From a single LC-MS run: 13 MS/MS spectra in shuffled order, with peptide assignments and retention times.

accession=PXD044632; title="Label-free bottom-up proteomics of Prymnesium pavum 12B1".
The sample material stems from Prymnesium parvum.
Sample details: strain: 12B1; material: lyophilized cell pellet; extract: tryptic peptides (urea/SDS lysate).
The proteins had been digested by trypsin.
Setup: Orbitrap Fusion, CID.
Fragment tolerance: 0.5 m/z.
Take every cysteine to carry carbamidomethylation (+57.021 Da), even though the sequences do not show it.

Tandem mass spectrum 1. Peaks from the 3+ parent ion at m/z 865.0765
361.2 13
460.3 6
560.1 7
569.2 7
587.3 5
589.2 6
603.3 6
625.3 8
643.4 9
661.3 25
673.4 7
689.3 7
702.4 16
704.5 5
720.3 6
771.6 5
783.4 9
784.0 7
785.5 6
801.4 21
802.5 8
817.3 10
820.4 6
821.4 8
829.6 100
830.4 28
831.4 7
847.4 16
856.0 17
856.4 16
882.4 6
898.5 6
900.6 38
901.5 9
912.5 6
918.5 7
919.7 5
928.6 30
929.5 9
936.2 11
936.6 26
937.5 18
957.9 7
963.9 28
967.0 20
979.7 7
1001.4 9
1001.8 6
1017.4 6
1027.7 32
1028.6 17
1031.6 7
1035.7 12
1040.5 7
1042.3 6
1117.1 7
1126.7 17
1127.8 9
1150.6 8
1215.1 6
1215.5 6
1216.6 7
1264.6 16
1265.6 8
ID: ASADAGSTPSSVNALNDVDTMEVTIK, probability 99%
Annotation:
361.2 13 y3
460.3 6 y4
560.1 7 b7
569.2 7 ?
587.3 5 ?
589.2 6 ?
603.3 6 ?
625.3 8 ?
643.4 9 b8-18
661.3 25 b8
673.4 7 ?
689.3 7 ?
702.4 16 y6-18
704.5 5 ?
720.3 6 y6
771.6 5 ?
783.4 9 ?
784.0 7 ?
785.5 6 ?
801.4 21 ?
802.5 8 ?
817.3 10 a10
820.4 6 b18-18^2
821.4 8 y7
829.6 100 b18^2
830.4 28 ?
831.4 7 ?
847.4 16 ?
856.0 17 ?
856.4 16 ?
882.4 6 ?
898.5 6 ?
900.6 38 ?
901.5 9 ?
912.5 6 ?
918.5 7 ?
919.7 5 ?
928.6 30 b20-18^2
929.5 9 ?
936.2 11 ?
936.6 26 y8
937.5 18 ?
957.9 7 ?
963.9 28 ?
967.0 20 y18^2
979.7 7 ?
1001.4 9 ?
1001.8 6 ?
1017.4 6 ?
1027.7 32 ?
1028.6 17 ?
1031.6 7 b12
1035.7 12 y9
1040.5 7 ?
1042.3 6 ?
1117.1 7 ?
1126.7 17 ?
1127.8 9 ?
1150.6 8 y10
1215.1 6 b25-18^2
1215.5 6 ?
1216.6 7 b14
1264.6 16 y11
1265.6 8 y11 M+1
Elution time: 95.4 minutes

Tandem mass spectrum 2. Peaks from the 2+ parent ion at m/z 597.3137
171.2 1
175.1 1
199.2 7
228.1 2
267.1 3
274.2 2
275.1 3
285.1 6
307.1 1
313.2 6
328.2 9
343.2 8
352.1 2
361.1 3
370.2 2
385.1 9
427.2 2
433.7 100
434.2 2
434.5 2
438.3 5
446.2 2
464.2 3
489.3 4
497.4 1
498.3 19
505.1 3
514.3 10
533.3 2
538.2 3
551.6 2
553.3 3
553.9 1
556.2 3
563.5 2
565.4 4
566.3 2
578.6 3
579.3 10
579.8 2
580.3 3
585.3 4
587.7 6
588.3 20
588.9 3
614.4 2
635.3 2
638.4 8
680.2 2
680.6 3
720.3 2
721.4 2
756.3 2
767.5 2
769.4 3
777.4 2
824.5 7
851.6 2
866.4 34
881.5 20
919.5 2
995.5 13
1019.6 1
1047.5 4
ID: VVEPPSAGNPAR, probability 99%
Annotation:
171.2 1 a2
175.1 1 y1
199.2 7 b2
228.1 2 ?
267.1 3 ?
274.2 2 ?
275.1 3 ?
285.1 6 ?
307.1 1 ?
313.2 6 ?
328.2 9 b3
343.2 8 y3
352.1 2 ?
361.1 3 ?
370.2 2 ?
385.1 9 y8^2
427.2 2 ?
433.7 100 y9^2
434.2 2 ?
434.5 2 ?
438.3 5 ?
446.2 2 ?
464.2 3 ?
489.3 4 ?
497.4 1 ?
498.3 19 y10^2
505.1 3 ?
514.3 10 y5
533.3 2 ?
538.2 3 ?
551.6 2 ?
553.3 3 ?
553.9 1 ?
556.2 3 ?
563.5 2 ?
565.4 4 ?
566.3 2 ?
578.6 3 ?
579.3 10 ?
579.8 2 ?
580.3 3 ?
585.3 4 y6
587.7 6 ?
588.3 20 precursor-18^2
588.9 3 ?
614.4 2 ?
635.3 2 ?
638.4 8 ?
680.2 2 ?
680.6 3 ?
720.3 2 ?
721.4 2 ?
756.3 2 ?
767.5 2 ?
769.4 3 y8
777.4 2 ?
824.5 7 ?
851.6 2 ?
866.4 34 y9
881.5 20 ?
919.5 2 ?
995.5 13 y10
1019.6 1 ?
1047.5 4 ?
Elution time: 32.4 minutes

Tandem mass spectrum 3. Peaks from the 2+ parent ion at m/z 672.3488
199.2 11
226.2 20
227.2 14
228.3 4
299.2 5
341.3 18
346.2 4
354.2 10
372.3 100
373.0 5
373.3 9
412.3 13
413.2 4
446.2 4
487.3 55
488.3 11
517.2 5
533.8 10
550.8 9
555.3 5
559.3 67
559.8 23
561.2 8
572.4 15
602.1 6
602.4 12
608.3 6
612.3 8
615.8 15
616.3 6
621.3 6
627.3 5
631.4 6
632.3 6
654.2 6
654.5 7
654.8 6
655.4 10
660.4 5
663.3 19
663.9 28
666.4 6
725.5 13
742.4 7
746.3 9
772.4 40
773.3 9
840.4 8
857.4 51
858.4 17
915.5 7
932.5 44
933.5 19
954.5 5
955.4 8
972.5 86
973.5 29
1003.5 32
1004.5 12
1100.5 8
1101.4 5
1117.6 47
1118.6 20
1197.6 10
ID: LLNACGLDDPKK, probability 99%
Annotation:
199.2 11 a2
226.2 20 ?
227.2 14 b2
228.3 4 ?
299.2 5 ?
341.3 18 b3
346.2 4 ?
354.2 10 y3-18
372.3 100 y3
373.0 5 ?
373.3 9 ?
412.3 13 b4
413.2 4 b4 M+1
446.2 4 ?
487.3 55 y4
488.3 11 y4 M+1
517.2 5 ?
533.8 10 ?
550.8 9 ?
555.3 5 b5-17
559.3 67 y10^2
559.8 23 ?
561.2 8 ?
572.4 15 b5
602.1 6 ?
602.4 12 y5
608.3 6 ?
612.3 8 b6-17
615.8 15 y11^2
616.3 6 ?
621.3 6 ?
627.3 5 ?
631.4 6 ?
632.3 6 ?
654.2 6 ?
654.5 7 ?
654.8 6 ?
655.4 10 ?
660.4 5 ?
663.3 19 precursor-18^2
663.9 28 ?
666.4 6 ?
725.5 13 b7-17
742.4 7 b7
746.3 9 ?
772.4 40 y7
773.3 9 y7 M+1
840.4 8 b8-17
857.4 51 b8
858.4 17 b8 M+1
915.5 7 y8-17
932.5 44 y8
933.5 19 y8 M+1
954.5 5 b9-18
955.4 8 b9-17
972.5 86 b9
973.5 29 b9 M+1
1003.5 32 y9
1004.5 12 y9 M+1
1100.5 8 y10-17
1101.4 5 y10-17 M+1
1117.6 47 y10
1118.6 20 y10 M+1
1197.6 10 b11
Elution time: 43.0 minutes

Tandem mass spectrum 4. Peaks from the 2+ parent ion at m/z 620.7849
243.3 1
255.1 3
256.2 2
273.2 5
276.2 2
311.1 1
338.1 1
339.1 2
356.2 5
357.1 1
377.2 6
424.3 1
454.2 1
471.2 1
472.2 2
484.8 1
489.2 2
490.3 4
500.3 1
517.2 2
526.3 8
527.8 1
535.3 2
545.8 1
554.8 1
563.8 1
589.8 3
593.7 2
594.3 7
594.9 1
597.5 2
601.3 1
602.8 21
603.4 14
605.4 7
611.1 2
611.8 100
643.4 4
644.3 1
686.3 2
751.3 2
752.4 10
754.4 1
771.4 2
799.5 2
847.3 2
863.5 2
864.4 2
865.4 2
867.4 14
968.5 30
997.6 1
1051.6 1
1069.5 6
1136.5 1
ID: NGTTDFDLTEK, probability 99%
Annotation:
243.3 1 ?
255.1 3 b3-18
256.2 2 ?
273.2 5 b3
276.2 2 ?
311.1 1 ?
338.1 1 ?
339.1 2 ?
356.2 5 b4-18
357.1 1 ?
377.2 6 y3
424.3 1 ?
454.2 1 ?
471.2 1 ?
472.2 2 b5-17
484.8 1 ?
489.2 2 b5
490.3 4 y4
500.3 1 ?
517.2 2 ?
526.3 8 y9-18^2
527.8 1 ?
535.3 2 ?
545.8 1 ?
554.8 1 ?
563.8 1 ?
589.8 3 ?
593.7 2 ?
594.3 7 ?
594.9 1 ?
597.5 2 ?
601.3 1 ?
602.8 21 ?
603.4 14 ?
605.4 7 y5
611.1 2 ?
611.8 100 precursor-18^2
643.4 4 ?
644.3 1 ?
686.3 2 ?
751.3 2 ?
752.4 10 y6
754.4 1 ?
771.4 2 ?
799.5 2 ?
847.3 2 ?
863.5 2 ?
864.4 2 b8
865.4 2 b8 M+1
867.4 14 y7
968.5 30 y8
997.6 1 ?
1051.6 1 ?
1069.5 6 y9
1136.5 1 ?
Elution time: 55.5 minutes

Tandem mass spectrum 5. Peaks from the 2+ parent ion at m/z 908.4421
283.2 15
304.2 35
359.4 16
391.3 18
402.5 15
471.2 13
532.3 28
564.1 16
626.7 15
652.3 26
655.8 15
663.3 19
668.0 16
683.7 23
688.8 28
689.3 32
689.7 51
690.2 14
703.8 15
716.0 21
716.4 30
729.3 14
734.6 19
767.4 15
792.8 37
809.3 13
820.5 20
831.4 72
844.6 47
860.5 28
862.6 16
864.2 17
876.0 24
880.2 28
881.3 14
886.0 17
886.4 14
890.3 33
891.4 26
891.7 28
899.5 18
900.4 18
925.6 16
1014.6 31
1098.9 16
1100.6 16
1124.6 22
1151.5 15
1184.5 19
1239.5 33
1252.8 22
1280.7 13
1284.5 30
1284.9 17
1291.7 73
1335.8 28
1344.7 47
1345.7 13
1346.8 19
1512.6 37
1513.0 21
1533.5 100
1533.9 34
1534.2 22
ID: GPKPIAQYNEADIDER, probability 99%
Annotation:
283.2 15 b3
304.2 35 y2
359.4 16 ?
391.3 18 ?
402.5 15 ?
471.2 13 ?
532.3 28 y4
564.1 16 b6
626.7 15 y10^2
652.3 26 ?
655.8 15 ?
663.3 19 ?
668.0 16 ?
683.7 23 ?
688.8 28 ?
689.3 32 ?
689.7 51 ?
690.2 14 ?
703.8 15 ?
716.0 21 ?
716.4 30 ?
729.3 14 ?
734.6 19 ?
767.4 15 y13^2
792.8 37 ?
809.3 13 ?
820.5 20 ?
831.4 72 y14^2
844.6 47 ?
860.5 28 ?
862.6 16 ?
864.2 17 ?
876.0 24 ?
880.2 28 y15^2
881.3 14 ?
886.0 17 ?
886.4 14 ?
890.3 33 ?
891.4 26 ?
891.7 28 ?
899.5 18 precursor-18^2
900.4 18 ?
925.6 16 ?
1014.6 31 ?
1098.9 16 ?
1100.6 16 ?
1124.6 22 y9
1151.5 15 b11-18
1184.5 19 ?
1239.5 33 ?
1252.8 22 y10
1280.7 13 ?
1284.5 30 b12
1284.9 17 ?
1291.7 73 ?
1335.8 28 ?
1344.7 47 ?
1345.7 13 ?
1346.8 19 ?
1512.6 37 b14
1513.0 21 ?
1533.5 100 y13
1533.9 34 ?
1534.2 22 ?
Elution time: 52.0 minutes

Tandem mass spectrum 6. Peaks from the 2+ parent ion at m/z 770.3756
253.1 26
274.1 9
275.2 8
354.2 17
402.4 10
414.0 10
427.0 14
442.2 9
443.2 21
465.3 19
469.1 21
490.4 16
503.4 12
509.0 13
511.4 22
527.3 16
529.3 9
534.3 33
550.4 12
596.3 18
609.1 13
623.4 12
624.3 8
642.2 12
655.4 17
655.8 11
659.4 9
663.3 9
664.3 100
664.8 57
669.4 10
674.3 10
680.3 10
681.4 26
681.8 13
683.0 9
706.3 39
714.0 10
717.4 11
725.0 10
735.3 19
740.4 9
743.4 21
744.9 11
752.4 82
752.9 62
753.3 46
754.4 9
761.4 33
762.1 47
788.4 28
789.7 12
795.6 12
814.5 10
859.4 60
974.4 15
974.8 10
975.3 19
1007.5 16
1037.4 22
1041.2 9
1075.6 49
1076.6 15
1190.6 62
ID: IVHDTDANGNTQVR, probability 99%
Annotation:
253.1 26 ?
274.1 9 y2
275.2 8 ?
354.2 17 ?
402.4 10 y3
414.0 10 ?
427.0 14 ?
442.2 9 ?
443.2 21 ?
465.3 19 b4
469.1 21 ?
490.4 16 ?
503.4 12 y4
509.0 13 ?
511.4 22 ?
527.3 16 ?
529.3 9 ?
534.3 33 ?
550.4 12 ?
596.3 18 ?
609.1 13 ?
623.4 12 ?
624.3 8 ?
642.2 12 ?
655.4 17 ?
655.8 11 ?
659.4 9 ?
663.3 9 b6-18
664.3 100 y12^2
664.8 57 ?
669.4 10 ?
674.3 10 ?
680.3 10 ?
681.4 26 b6
681.8 13 ?
683.0 9 ?
706.3 39 ?
714.0 10 y13^2
717.4 11 ?
725.0 10 ?
735.3 19 ?
740.4 9 ?
743.4 21 ?
744.9 11 ?
752.4 82 b7
752.9 62 ?
753.3 46 ?
754.4 9 ?
761.4 33 precursor-18^2
762.1 47 ?
788.4 28 y7
789.7 12 ?
795.6 12 ?
814.5 10 ?
859.4 60 y8
974.4 15 y9
974.8 10 ?
975.3 19 ?
1007.5 16 ?
1037.4 22 b10
1041.2 9 ?
1075.6 49 y10
1076.6 15 y10 M+1
1190.6 62 y11
Elution time: 17.5 minutes

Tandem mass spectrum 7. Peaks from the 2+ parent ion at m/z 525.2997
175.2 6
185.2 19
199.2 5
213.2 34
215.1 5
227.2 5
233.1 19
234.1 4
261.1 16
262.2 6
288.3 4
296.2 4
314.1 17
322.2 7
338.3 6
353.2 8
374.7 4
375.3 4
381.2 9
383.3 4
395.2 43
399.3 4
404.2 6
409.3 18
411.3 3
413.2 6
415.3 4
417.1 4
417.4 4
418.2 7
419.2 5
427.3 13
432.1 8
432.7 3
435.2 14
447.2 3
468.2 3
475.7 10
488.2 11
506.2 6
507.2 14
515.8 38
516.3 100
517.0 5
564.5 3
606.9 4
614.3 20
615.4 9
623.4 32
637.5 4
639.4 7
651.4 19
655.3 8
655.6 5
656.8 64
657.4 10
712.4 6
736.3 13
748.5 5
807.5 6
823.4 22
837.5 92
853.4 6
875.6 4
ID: VITLVEGYR, probability 99%
Annotation:
175.2 6 y1
185.2 19 a2
199.2 5 ?
213.2 34 b2
215.1 5 ?
227.2 5 ?
233.1 19 ?
234.1 4 ?
261.1 16 ?
262.2 6 ?
288.3 4 ?
296.2 4 b3-18
314.1 17 b3
322.2 7 ?
338.3 6 y2
353.2 8 ?
374.7 4 ?
375.3 4 ?
381.2 9 ?
383.3 4 ?
395.2 43 y3
399.3 4 a4
404.2 6 ?
409.3 18 b4-18
411.3 3 ?
413.2 6 ?
415.3 4 ?
417.1 4 ?
417.4 4 ?
418.2 7 ?
419.2 5 ?
427.3 13 b4
432.1 8 ?
432.7 3 ?
435.2 14 ?
447.2 3 ?
468.2 3 ?
475.7 10 y8^2
488.2 11 ?
506.2 6 y4-18
507.2 14 y4-17
515.8 38 ?
516.3 100 precursor-18^2
517.0 5 ?
564.5 3 ?
606.9 4 ?
614.3 20 ?
615.4 9 ?
623.4 32 y5
637.5 4 b6-18
639.4 7 ?
651.4 19 ?
655.3 8 b6
655.6 5 ?
656.8 64 ?
657.4 10 ?
712.4 6 b7
736.3 13 y6
748.5 5 ?
807.5 6 ?
823.4 22 ?
837.5 92 y7
853.4 6 ?
875.6 4 b8
Elution time: 69.3 minutes

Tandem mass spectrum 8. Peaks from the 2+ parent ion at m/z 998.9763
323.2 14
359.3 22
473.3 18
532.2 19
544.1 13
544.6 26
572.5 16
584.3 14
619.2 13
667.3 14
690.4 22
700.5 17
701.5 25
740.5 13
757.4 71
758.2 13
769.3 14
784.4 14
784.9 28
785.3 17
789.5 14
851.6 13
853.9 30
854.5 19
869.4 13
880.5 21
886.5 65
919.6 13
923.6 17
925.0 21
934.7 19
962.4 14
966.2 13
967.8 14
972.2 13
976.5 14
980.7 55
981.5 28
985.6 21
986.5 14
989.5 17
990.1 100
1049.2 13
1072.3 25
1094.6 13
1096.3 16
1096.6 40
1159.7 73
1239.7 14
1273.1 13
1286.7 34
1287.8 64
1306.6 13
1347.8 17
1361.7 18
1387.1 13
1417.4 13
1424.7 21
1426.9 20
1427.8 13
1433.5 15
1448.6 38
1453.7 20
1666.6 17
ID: QAADYSTTSSVEGGVANAIR, probability 99%
Annotation:
323.2 14 ?
359.3 22 y3
473.3 18 y4
532.2 19 b5-17
544.1 13 ?
544.6 26 ?
572.5 16 ?
584.3 14 ?
619.2 13 b6-17
667.3 14 ?
690.4 22 ?
700.5 17 y7
701.5 25 ?
740.5 13 y8-17
757.4 71 y8
758.2 13 ?
769.3 14 ?
784.4 14 ?
784.9 28 ?
785.3 17 ?
789.5 14 ?
851.6 13 ?
853.9 30 ?
854.5 19 ?
869.4 13 y9-17
880.5 21 ?
886.5 65 y9
919.6 13 ?
923.6 17 ?
925.0 21 ?
934.7 19 ?
962.4 14 ?
966.2 13 ?
967.8 14 ?
972.2 13 ?
976.5 14 ?
980.7 55 ?
981.5 28 ?
985.6 21 y10
986.5 14 y10 M+1
989.5 17 ?
990.1 100 precursor-18^2
1049.2 13 ?
1072.3 25 ?
1094.6 13 ?
1096.3 16 ?
1096.6 40 ?
1159.7 73 y12
1239.7 14 ?
1273.1 13 ?
1286.7 34 ?
1287.8 64 ?
1306.6 13 ?
1347.8 17 ?
1361.7 18 y14
1387.1 13 ?
1417.4 13 ?
1424.7 21 ?
1426.9 20 ?
1427.8 13 ?
1433.5 15 ?
1448.6 38 y15
1453.7 20 b15
1666.6 17 ?
Elution time: 76.6 minutes

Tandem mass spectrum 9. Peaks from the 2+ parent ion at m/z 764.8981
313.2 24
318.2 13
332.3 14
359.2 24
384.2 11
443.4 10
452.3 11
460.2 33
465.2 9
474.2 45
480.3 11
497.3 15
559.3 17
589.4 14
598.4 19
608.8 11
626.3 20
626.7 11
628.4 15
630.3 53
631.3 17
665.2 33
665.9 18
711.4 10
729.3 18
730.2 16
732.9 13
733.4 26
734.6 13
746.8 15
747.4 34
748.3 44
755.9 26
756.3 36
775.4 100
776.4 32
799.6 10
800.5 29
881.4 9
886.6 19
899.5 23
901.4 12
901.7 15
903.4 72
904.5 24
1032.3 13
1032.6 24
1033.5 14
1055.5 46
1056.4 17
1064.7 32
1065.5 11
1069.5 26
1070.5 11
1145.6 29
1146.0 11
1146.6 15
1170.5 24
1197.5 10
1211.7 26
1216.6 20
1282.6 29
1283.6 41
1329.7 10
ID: AQLALEKGEDDLAR, probability 99%
Annotation:
313.2 24 b3
318.2 13 ?
332.3 14 ?
359.2 24 y3
384.2 11 b4
443.4 10 ?
452.3 11 y8^2
460.2 33 ?
465.2 9 ?
474.2 45 y4
480.3 11 b5-17
497.3 15 b5
559.3 17 ?
589.4 14 y5
598.4 19 a6
608.8 11 y11^2
626.3 20 b6
626.7 11 ?
628.4 15 ?
630.3 53 ?
631.3 17 ?
665.2 33 y12^2
665.9 18 ?
711.4 10 ?
729.3 18 ?
730.2 16 ?
732.9 13 ?
733.4 26 ?
734.6 13 ?
746.8 15 ?
747.4 34 ?
748.3 44 ?
755.9 26 ?
756.3 36 precursor-18^2
775.4 100 y7
776.4 32 y7 M+1
799.6 10 ?
800.5 29 ?
881.4 9 ?
886.6 19 ?
899.5 23 ?
901.4 12 ?
901.7 15 ?
903.4 72 y8
904.5 24 y8 M+1
1032.3 13 ?
1032.6 24 ?
1033.5 14 ?
1055.5 46 b10
1056.4 17 b10 M+1
1064.7 32 ?
1065.5 11 ?
1069.5 26 ?
1070.5 11 ?
1145.6 29 y10
1146.0 11 ?
1146.6 15 ?
1170.5 24 b11
1197.5 10 ?
1211.7 26 ?
1216.6 20 y11
1282.6 29 ?
1283.6 41 b12
1329.7 10 y12
Elution time: 54.6 minutes

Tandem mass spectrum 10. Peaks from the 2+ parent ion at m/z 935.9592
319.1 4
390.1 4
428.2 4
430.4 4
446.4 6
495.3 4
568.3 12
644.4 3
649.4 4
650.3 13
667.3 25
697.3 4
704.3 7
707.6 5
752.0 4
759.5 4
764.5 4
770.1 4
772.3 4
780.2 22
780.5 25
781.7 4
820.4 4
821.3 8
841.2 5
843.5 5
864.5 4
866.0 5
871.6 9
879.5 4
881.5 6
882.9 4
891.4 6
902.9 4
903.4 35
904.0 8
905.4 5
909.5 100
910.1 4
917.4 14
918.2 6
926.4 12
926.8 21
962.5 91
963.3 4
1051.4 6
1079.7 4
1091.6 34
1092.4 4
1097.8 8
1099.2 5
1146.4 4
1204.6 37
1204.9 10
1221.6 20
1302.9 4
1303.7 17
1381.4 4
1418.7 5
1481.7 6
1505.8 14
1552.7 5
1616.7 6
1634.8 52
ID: HVESDVLEPTNPYAATK, probability 99%
Annotation:
319.1 4 y3
390.1 4 ?
428.2 4 ?
430.4 4 ?
446.4 6 ?
495.3 4 ?
568.3 12 b5
644.4 3 ?
649.4 4 b6-18
650.3 13 y6
667.3 25 b6
697.3 4 ?
704.3 7 ?
707.6 5 ?
752.0 4 ?
759.5 4 ?
764.5 4 y7
770.1 4 ?
772.3 4 ?
780.2 22 ?
780.5 25 b7
781.7 4 b7 M+1
820.4 4 ?
821.3 8 ?
841.2 5 ?
843.5 5 ?
864.5 4 ?
866.0 5 ?
871.6 9 ?
879.5 4 ?
881.5 6 a8
882.9 4 ?
891.4 6 b8-18
902.9 4 ?
903.4 35 ?
904.0 8 ?
905.4 5 ?
909.5 100 b8
910.1 4 ?
917.4 14 ?
918.2 6 ?
926.4 12 ?
926.8 21 precursor-18^2
962.5 91 y9
963.3 4 ?
1051.4 6 ?
1079.7 4 ?
1091.6 34 y10
1092.4 4 y10 M+1
1097.8 8 ?
1099.2 5 ?
1146.4 4 ?
1204.6 37 y11
1204.9 10 ?
1221.6 20 b11
1302.9 4 ?
1303.7 17 y12
1381.4 4 ?
1418.7 5 y13
1481.7 6 b13
1505.8 14 y14
1552.7 5 b14
1616.7 6 ?
1634.8 52 y15
Elution time: 59.6 minutes

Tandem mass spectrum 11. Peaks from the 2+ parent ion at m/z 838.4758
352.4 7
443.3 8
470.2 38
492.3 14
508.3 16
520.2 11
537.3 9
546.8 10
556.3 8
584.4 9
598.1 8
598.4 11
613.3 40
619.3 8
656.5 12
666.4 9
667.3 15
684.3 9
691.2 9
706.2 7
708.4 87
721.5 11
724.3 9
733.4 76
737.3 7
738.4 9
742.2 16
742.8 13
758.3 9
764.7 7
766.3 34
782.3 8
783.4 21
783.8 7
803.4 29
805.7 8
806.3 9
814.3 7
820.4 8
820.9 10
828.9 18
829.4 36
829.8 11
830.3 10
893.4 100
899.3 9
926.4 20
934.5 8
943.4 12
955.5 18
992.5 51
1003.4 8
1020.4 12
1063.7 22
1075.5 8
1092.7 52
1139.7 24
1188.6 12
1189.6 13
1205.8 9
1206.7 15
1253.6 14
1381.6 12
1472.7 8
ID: LFPLIHNVEPQLAGK, probability 99%
Annotation:
352.4 7 ?
443.3 8 a4
470.2 38 ?
492.3 14 ?
508.3 16 ?
520.2 11 ?
537.3 9 ?
546.8 10 y10^2
556.3 8 a5
584.4 9 b5
598.1 8 ?
598.4 11 ?
613.3 40 y6
619.3 8 ?
656.5 12 ?
666.4 9 ?
667.3 15 ?
684.3 9 ?
691.2 9 ?
706.2 7 ?
708.4 87 y13^2
721.5 11 b6
724.3 9 y7-18
733.4 76 ?
737.3 7 b13^2
738.4 9 ?
742.2 16 y7
742.8 13 ?
758.3 9 ?
764.7 7 ?
766.3 34 ?
782.3 8 y14^2
783.4 21 ?
783.8 7 ?
803.4 29 ?
805.7 8 ?
806.3 9 ?
814.3 7 ?
820.4 8 ?
820.9 10 ?
828.9 18 ?
829.4 36 precursor-18^2
829.8 11 ?
830.3 10 ?
893.4 100 ?
899.3 9 ?
926.4 20 ?
934.5 8 b8
943.4 12 ?
955.5 18 y9
992.5 51 ?
1003.4 8 ?
1020.4 12 ?
1063.7 22 b9
1075.5 8 y10-17
1092.7 52 y10
1139.7 24 ?
1188.6 12 y11-17
1189.6 13 ?
1205.8 9 y11
1206.7 15 ?
1253.6 14 ?
1381.6 12 ?
1472.7 8 b13
Elution time: 87.3 minutes

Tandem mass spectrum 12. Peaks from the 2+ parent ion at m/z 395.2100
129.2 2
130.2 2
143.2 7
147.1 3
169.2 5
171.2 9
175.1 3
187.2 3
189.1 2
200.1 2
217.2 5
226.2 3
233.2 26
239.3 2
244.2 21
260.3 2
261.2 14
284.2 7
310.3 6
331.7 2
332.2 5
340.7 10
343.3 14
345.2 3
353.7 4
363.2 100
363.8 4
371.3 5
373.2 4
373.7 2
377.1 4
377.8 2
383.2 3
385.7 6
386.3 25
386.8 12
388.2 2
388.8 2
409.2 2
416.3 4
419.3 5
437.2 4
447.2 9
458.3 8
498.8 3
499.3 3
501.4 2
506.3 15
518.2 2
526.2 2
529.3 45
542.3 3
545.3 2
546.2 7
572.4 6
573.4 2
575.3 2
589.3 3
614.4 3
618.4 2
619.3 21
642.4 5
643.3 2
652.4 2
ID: M[Oxidation]LADVPK, probability 99%
Annotation:
129.2 2 ?
130.2 2 ?
143.2 7 ?
147.1 3 y1
169.2 5 ?
171.2 9 ?
175.1 3 ?
187.2 3 ?
189.1 2 ?
200.1 2 ?
217.2 5 ?
226.2 3 y2-18
233.2 26 a2
239.3 2 ?
244.2 21 y2
260.3 2 ?
261.2 14 b2
284.2 7 ?
310.3 6 ?
331.7 2 ?
332.2 5 b3
340.7 10 ?
343.3 14 y3
345.2 3 ?
353.7 4 ?
363.2 100 ?
363.8 4 ?
371.3 5 ?
373.2 4 ?
373.7 2 ?
377.1 4 ?
377.8 2 ?
383.2 3 ?
385.7 6 ?
386.3 25 precursor-18^2
386.8 12 ?
388.2 2 ?
388.8 2 ?
409.2 2 ?
416.3 4 ?
419.3 5 ?
437.2 4 ?
447.2 9 b4
458.3 8 y4
498.8 3 ?
499.3 3 ?
501.4 2 ?
506.3 15 ?
518.2 2 a5
526.2 2 ?
529.3 45 y5
542.3 3 ?
545.3 2 ?
546.2 7 b5
572.4 6 ?
573.4 2 ?
575.3 2 ?
589.3 3 ?
614.4 3 ?
618.4 2 ?
619.3 21 ?
642.4 5 y6
643.3 2 ?
652.4 2 ?
Elution time: 27.9 minutes

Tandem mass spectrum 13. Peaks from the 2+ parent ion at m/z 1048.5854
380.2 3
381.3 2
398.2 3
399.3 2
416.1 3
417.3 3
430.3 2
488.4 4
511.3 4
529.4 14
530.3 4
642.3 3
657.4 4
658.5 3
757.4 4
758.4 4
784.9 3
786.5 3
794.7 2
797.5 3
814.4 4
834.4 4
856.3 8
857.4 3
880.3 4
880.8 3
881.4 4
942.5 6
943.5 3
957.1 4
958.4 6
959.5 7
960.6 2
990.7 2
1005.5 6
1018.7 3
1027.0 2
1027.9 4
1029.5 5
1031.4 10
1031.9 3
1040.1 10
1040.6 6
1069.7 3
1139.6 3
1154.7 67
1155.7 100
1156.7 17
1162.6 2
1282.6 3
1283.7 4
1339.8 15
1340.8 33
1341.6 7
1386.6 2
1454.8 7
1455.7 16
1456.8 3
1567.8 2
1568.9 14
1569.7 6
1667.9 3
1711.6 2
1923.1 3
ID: AISSAVLDGKPVTAEQLAAVR, probability 99%
Annotation:
380.2 3 ?
381.3 2 ?
398.2 3 y4-18
399.3 2 ?
416.1 3 ?
417.3 3 ?
430.3 2 b5
488.4 4 ?
511.3 4 ?
529.4 14 b6 or y5
530.3 4 ?
642.3 3 ?
657.4 4 y6
658.5 3 ?
757.4 4 b8
758.4 4 ?
784.9 3 ?
786.5 3 ?
794.7 2 ?
797.5 3 b9-17
814.4 4 b9
834.4 4 ?
856.3 8 ?
857.4 3 ?
880.3 4 ?
880.8 3 ?
881.4 4 ?
942.5 6 b10
943.5 3 b10 M+1
957.1 4 ?
958.4 6 ?
959.5 7 ?
960.6 2 ?
990.7 2 ?
1005.5 6 ?
1018.7 3 ?
1027.0 2 ?
1027.9 4 ?
1029.5 5 ?
1031.4 10 ?
1031.9 3 ?
1040.1 10 ?
1040.6 6 y10-17
1069.7 3 ?
1139.6 3 ?
1154.7 67 y11
1155.7 100 ?
1156.7 17 ?
1162.6 2 ?
1282.6 3 ?
1283.7 4 ?
1339.8 15 y13
1340.8 33 ?
1341.6 7 ?
1386.6 2 ?
1454.8 7 y14
1455.7 16 ?
1456.8 3 ?
1567.8 2 ?
1568.9 14 ?
1569.7 6 ?
1667.9 3 ?
1711.6 2 ?
1923.1 3 ?
Elution time: 82.9 minutes